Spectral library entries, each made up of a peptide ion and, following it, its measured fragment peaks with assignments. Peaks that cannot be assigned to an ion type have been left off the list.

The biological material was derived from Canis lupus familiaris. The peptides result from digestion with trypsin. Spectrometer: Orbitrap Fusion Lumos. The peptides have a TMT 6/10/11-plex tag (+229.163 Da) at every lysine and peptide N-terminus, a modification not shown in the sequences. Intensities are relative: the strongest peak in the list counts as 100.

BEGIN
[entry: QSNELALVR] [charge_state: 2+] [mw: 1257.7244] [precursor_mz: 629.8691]
158.092 (8) <y1-NH3>
175.119 (67) <y1>
230.170 (44) <tag ion>
257.161 (17) <y2-NH3>
274.187 (6) <y2>
330.234 (18) <a1>
358.229 (29) <b1>
370.245 (7) <y3-NH3>
445.260 (7) <b2>
458.308 (11) <y4>
559.304 (13) <b3>
571.392 (25) <y5>
660.352 (14) <a4>
688.346 (82) <b4>
773.434 (6) <a5>
801.431 (47) <b5>
814.478 (8) <y7>
844.475 (7) <a6>
872.468 (100) <b6>
901.510 (48) <y8>
957.556 (7) <a7>
985.552 (45) <b7>
1084.613 (10) <b8>
END
Est. probability: 0.99